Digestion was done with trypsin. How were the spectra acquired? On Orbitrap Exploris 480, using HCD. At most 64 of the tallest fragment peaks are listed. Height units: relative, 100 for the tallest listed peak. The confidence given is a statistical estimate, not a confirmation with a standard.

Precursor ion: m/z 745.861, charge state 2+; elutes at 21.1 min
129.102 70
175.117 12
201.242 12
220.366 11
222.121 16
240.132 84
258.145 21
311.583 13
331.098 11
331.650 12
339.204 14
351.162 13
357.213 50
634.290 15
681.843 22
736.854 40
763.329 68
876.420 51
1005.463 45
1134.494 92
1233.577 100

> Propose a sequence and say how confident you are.
1. EKVEEIEAEQMR: confident

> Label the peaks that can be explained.
  1233.577 y10
  1134.494 y9
  240.132 b2-H2O
  763.329 y6
  876.420 y7
  357.213 b3
  1005.463 y8
  736.854 precursor-H2O^2
  258.145 b2
  634.290 y5
  339.204 b3-H2O
  175.117 y1

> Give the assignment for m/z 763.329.
m/z 763.329 = y6; the last 6 residues (EAEQMR), charge 1+.

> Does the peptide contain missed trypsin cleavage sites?
The number of missed sites is 1: after K2.

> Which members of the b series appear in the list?
b2 and b3.